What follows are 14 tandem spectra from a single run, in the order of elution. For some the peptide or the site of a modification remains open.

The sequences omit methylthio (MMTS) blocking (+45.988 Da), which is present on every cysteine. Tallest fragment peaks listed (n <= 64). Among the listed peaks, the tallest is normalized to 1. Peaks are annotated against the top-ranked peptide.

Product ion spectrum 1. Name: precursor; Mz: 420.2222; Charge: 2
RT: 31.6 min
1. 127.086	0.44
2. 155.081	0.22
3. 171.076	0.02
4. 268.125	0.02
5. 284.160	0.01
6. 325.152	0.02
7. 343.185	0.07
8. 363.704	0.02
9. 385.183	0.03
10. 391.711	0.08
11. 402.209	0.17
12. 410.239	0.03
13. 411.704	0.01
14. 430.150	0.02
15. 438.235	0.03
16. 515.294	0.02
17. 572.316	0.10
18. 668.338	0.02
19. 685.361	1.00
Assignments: nothing assigned
Leading candidate: unidentified

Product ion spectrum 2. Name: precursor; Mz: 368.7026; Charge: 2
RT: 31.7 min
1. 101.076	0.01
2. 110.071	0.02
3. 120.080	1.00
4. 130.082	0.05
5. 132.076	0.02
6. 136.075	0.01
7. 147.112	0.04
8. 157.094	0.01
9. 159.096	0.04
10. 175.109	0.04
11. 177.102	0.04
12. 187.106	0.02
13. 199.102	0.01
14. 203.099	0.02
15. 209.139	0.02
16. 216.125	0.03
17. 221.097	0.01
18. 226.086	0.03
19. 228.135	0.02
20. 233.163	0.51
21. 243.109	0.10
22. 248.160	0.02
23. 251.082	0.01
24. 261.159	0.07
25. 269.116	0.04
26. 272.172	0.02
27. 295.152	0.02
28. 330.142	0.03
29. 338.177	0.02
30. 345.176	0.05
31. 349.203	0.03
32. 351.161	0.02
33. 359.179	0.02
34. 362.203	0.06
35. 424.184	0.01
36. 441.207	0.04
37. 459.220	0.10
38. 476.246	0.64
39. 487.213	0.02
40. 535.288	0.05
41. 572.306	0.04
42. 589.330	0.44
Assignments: nothing assigned
Leading candidate: none found

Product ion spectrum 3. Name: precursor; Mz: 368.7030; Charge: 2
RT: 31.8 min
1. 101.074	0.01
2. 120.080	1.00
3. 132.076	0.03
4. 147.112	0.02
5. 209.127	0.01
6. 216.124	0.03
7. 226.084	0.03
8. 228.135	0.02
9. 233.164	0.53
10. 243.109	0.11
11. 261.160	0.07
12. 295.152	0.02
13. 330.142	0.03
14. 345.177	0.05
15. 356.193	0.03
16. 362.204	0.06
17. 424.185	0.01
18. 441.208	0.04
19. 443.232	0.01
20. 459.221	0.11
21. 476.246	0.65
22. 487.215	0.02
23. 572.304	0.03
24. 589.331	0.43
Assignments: y1+ (147.112), y6+ (589.331), b2+ (261.160), b5+ (476.246), y5-NH3+ (459.221), y6-NH3+ (572.304), a2+ (233.164), int ASGN (330.142), immonium F (120.080)
Leading candidate: FLASGNK
How sure: outside chance, 35%
Alternatives: -

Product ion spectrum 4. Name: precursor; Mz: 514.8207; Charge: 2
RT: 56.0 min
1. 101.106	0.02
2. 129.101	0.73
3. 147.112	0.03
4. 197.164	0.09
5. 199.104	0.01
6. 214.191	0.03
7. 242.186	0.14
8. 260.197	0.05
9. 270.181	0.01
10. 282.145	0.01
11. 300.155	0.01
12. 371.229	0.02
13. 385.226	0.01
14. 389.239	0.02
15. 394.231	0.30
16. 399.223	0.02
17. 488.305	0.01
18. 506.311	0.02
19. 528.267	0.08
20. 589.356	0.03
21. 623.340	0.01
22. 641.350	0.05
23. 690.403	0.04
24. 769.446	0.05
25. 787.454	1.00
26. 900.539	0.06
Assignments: y1+ (147.112), y2+ (260.197), y3+ (389.239), y7+ (787.454), y7++ (394.231), b2+ (242.186), b7+ (769.446), b7++ (385.226), y1-H2O+ (129.101), y3-H2O+ (371.229), a2+ (214.191), p-NH3++ (506.311), int IVG (270.181), int IVGE (399.223), immonium K (101.106)
Leading candidate: LKIVGEELK
How sure: favoured, 75%
Alternatives: -

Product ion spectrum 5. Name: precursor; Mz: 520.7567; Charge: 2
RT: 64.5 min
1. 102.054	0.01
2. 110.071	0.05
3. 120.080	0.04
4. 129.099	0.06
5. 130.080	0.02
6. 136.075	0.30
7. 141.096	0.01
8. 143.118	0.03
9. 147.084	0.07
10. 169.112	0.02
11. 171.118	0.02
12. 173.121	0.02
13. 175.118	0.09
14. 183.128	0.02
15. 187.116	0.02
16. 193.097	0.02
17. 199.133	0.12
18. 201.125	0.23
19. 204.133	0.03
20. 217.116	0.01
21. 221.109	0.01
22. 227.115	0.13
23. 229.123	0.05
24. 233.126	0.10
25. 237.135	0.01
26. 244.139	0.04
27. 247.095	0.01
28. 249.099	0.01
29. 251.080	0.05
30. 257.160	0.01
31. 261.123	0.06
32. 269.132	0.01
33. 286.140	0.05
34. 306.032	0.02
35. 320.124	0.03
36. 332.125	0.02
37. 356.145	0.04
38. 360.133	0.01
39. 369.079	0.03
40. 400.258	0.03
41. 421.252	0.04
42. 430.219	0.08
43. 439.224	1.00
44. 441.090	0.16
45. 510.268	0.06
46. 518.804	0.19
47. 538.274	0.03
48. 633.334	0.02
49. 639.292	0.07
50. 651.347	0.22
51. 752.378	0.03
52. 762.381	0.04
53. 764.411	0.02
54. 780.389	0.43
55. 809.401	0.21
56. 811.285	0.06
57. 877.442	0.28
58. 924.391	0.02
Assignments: y1+ (175.118), y3+ (421.252), y5+ (651.347), y6+ (780.389), y7+ (877.442), y7++ (439.224), b2+ (261.123), y2-NH3+ (257.160), y5-H2O+ (633.334), y6-H2O+ (762.381), y7-H2O++ (430.219), a2+ (233.126), int PEE (356.145), immonium E (102.054), immonium F (120.080), immonium Y (136.075)
Leading candidate: YPEETFVR
How sure: probable, 85%
Alternatives: -
Molecular formula: C48H69N11O15 | Monoisotopic mass: 1039.4975 Da | Backbone bonds with an ion: 5 of 7

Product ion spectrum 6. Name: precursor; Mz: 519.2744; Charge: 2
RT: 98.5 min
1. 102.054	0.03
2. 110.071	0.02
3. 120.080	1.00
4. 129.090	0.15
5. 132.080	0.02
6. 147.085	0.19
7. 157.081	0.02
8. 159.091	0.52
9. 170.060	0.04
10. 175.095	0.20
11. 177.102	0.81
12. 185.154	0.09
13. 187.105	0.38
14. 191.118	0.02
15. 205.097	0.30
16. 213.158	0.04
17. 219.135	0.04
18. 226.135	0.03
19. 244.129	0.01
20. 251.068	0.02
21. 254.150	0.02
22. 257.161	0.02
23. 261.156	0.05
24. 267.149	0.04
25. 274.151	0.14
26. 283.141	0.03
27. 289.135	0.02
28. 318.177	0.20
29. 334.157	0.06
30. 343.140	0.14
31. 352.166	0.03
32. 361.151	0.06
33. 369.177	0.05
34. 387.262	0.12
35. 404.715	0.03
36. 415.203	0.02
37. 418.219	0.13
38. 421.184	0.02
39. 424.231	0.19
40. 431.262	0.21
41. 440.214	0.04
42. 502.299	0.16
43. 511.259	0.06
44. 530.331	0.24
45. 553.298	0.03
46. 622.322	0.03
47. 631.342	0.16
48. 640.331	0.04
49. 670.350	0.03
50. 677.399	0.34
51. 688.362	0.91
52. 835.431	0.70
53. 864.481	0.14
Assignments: y2+ (261.156), y3+ (318.177), y4+ (431.262), y5+ (530.331), y6+ (677.399), b3+ (361.151), y2-NH3+ (244.129), b3-H2O+ (343.140), immonium F (120.080), immonium W (159.091)
Leading candidate: SSWFVIGNK
How sure: probable, 85%
Alternatives: -
Molecular formula: C49H72N12O13 | Monoisotopic mass: 1036.5342 Da | Backbone bonds with an ion: 5 of 8

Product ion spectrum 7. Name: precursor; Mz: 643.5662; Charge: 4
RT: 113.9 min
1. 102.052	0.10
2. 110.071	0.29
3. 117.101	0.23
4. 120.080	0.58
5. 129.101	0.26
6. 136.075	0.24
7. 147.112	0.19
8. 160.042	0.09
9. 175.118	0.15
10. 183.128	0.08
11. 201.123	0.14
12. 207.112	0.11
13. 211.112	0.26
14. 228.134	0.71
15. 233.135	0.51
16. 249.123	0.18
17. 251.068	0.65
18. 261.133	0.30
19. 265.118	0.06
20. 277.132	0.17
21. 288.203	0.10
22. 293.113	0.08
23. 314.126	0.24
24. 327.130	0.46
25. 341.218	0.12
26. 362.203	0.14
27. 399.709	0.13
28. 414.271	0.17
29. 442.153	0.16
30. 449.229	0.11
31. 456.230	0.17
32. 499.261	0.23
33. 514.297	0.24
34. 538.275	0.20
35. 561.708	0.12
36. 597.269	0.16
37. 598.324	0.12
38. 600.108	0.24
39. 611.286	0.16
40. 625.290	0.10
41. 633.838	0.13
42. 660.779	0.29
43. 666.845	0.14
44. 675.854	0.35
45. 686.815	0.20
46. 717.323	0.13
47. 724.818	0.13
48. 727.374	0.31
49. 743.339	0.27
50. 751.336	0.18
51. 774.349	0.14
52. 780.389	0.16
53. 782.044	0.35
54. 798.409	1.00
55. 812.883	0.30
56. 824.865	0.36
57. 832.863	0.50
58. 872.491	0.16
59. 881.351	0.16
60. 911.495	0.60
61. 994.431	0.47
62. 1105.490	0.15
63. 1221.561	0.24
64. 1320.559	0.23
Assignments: y1+ (147.112), y3+ (362.203), y4+ (499.261), y5+ (598.324), y6+ (727.374), y7+ (798.409), y7++ (399.709), y8+ (911.495), y12++ (675.854), y20+++ (782.044), b2+ (228.134), b3+ (341.218), b10+ (1221.561), b10++ (611.286), b13++ (774.349), y1-H2O+ (129.101), y12-H2O++ (666.845), int DPN (327.130), immonium H (110.071), immonium F (120.080)
Leading candidate: VQLFDRDTMDPNDLLAEVHTNK
How sure: secure, 99%
Alternatives: -
Molecular formula: C110H175N31O38S | Monoisotopic mass: 2570.2435 Da | Backbone bonds with an ion: 11 of 21

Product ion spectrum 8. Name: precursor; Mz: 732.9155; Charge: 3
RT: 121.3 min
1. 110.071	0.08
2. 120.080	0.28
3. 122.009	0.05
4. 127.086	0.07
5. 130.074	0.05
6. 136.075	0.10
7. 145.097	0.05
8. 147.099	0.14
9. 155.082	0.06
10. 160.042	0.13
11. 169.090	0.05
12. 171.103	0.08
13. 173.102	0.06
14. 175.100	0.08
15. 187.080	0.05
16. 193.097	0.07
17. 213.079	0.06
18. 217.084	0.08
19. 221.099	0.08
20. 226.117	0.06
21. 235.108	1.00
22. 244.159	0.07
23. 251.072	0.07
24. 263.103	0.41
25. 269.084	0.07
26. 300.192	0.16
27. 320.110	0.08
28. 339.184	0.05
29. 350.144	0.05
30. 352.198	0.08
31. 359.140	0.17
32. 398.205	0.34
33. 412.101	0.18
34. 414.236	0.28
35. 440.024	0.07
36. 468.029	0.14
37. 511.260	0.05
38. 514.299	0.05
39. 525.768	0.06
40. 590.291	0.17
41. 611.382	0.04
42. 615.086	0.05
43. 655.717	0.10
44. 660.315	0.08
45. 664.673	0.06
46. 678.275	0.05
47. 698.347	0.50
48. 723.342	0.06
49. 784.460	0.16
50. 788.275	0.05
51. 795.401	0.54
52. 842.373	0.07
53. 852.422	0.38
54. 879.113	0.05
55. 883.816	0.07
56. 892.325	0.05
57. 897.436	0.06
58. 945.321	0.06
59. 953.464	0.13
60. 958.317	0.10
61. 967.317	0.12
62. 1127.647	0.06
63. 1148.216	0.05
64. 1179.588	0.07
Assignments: nothing assigned
Leading candidate: no reliable match

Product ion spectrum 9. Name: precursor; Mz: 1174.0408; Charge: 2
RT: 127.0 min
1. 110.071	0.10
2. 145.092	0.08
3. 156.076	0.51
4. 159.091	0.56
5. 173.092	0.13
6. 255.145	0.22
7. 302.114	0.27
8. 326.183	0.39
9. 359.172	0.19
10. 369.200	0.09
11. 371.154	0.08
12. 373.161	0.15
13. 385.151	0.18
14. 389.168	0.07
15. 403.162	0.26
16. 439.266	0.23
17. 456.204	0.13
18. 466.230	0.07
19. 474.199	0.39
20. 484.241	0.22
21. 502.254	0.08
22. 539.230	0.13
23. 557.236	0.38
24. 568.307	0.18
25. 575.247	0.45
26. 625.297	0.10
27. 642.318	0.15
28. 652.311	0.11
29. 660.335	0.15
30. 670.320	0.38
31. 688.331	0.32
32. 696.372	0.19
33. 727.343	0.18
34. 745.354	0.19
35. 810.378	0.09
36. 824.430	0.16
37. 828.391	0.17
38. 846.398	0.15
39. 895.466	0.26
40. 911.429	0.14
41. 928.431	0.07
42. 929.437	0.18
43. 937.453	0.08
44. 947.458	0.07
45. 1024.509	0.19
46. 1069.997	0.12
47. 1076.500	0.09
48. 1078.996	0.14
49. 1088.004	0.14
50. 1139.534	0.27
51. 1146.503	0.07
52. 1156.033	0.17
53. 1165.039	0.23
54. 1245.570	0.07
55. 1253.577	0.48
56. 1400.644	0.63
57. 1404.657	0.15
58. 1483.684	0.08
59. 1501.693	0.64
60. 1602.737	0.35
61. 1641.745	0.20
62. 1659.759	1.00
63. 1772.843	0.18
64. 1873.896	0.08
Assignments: nothing assigned
Leading candidate: not identified

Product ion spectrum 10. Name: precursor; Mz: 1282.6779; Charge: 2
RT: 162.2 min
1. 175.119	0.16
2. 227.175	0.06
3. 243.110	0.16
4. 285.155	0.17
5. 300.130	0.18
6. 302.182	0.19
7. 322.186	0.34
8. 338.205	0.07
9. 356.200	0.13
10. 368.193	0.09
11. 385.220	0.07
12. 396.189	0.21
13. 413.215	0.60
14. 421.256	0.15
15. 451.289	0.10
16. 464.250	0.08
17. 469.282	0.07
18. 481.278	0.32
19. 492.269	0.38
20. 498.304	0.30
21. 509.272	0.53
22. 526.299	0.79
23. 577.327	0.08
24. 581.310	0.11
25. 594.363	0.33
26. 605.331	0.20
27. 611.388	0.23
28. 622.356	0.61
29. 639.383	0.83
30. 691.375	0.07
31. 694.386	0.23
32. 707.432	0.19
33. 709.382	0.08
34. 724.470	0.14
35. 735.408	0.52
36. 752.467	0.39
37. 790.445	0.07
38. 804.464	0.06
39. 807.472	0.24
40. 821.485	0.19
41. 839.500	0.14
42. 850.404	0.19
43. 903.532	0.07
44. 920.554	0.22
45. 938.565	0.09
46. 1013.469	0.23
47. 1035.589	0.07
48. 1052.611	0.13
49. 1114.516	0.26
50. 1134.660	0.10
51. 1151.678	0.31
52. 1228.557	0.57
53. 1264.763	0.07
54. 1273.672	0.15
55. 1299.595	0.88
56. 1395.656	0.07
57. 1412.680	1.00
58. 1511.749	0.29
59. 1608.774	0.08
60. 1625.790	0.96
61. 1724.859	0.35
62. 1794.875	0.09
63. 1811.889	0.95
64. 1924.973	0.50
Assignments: nothing assigned
Leading candidate: not identified

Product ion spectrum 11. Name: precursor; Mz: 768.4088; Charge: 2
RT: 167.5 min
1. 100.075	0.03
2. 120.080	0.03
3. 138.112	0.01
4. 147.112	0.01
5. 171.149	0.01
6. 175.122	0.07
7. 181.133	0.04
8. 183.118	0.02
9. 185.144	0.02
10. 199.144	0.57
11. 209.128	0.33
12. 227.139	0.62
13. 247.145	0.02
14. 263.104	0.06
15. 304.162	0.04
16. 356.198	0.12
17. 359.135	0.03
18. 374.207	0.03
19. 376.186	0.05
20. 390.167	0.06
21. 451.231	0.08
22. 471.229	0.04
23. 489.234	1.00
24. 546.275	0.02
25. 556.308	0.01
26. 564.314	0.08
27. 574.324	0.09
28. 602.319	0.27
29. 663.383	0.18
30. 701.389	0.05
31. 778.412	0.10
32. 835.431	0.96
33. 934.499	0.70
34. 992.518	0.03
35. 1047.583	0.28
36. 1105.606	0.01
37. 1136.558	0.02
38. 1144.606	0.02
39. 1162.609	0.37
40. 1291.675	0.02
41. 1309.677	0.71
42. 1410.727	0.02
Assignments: nothing assigned
Leading candidate: none found

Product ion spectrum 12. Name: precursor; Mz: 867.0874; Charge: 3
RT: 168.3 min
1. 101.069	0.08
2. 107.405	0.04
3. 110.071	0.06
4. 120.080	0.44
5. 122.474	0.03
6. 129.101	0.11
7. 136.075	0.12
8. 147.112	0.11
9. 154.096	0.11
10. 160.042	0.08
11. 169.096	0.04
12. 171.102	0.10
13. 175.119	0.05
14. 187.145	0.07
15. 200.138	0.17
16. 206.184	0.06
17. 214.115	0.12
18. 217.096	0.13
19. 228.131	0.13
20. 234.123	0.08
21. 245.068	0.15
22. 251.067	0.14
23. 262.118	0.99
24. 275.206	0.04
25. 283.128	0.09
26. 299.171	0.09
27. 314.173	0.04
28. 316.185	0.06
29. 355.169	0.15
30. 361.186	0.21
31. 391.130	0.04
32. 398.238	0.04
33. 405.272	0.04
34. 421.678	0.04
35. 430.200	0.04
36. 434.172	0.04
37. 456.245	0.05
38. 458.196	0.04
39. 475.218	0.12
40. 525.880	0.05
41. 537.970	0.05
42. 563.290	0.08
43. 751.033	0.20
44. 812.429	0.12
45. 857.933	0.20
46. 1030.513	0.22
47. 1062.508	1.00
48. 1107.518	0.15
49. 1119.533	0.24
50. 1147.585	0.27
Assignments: nothing assigned
Leading candidate: unknown

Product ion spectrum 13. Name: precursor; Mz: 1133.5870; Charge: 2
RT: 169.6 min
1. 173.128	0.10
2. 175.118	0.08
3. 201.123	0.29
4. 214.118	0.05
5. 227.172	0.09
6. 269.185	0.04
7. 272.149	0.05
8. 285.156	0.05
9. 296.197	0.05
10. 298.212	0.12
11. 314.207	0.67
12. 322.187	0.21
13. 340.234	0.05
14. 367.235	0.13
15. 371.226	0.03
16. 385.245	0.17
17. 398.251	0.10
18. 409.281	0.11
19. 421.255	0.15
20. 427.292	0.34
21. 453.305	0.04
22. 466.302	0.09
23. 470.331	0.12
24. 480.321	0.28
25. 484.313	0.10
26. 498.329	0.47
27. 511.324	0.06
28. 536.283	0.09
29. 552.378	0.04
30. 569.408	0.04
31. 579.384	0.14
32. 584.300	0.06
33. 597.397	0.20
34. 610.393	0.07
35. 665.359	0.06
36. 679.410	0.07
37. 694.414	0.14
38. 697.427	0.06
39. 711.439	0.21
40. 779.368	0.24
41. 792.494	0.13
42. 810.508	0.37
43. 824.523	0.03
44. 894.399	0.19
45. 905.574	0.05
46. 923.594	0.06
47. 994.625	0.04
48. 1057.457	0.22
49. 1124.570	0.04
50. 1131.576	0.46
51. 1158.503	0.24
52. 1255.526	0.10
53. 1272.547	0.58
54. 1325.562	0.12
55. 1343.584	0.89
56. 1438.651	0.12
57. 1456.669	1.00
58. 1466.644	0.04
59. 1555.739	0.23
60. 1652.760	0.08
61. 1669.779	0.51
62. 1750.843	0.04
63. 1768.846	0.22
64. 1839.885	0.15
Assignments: nothing assigned
Leading candidate: no reliable match

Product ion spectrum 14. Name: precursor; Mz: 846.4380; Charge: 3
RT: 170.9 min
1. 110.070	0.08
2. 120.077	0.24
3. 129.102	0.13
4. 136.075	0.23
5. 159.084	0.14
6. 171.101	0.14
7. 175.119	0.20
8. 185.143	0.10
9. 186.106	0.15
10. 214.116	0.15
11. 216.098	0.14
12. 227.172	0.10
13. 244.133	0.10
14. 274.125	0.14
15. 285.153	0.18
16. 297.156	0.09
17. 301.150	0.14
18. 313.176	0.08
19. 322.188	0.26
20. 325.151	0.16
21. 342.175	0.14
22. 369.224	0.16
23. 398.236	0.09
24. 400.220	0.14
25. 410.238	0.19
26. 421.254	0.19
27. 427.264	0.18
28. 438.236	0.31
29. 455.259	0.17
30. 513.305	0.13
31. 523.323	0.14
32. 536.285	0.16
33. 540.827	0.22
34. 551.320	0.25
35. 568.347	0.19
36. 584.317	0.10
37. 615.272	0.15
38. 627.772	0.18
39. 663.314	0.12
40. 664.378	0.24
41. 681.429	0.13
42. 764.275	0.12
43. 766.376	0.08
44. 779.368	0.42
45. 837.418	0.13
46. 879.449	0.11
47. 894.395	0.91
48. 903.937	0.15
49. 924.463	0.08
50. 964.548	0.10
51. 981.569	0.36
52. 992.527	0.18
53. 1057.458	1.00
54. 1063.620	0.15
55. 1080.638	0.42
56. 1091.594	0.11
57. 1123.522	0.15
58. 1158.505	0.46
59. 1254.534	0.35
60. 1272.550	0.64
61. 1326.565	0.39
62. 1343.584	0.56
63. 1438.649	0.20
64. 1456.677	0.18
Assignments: nothing assigned
Leading candidate: not identified
Several fragments fit a peptide of similar m/z: LGNGLLLSVNVLANTYDNEDVFR/3 at m/z 846.11, with y1+ (175.119), y2+ (322.188), b4+ (342.175), y3+ (421.254), b5+ (455.259), y4+ (536.285), b6+ (568.347), b7+ (681.429), y6+ (779.368), y7+ (894.395), b10+ (981.569), y8+ (1057.458), b11+ (1080.638), y9+ (1158.505), y10+ (1272.550), y11+ (1343.584), y12+ (1456.677)

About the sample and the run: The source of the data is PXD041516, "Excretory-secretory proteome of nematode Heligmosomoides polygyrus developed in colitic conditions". Taxonomy: Heligmosomoides polygyrus bakeri. Sample conditions: material: excretory-secretory products; time: L4 stage (6 days post infection). The proteins underwent trypsin digestion. Measured on LTQ Orbitrap Elite.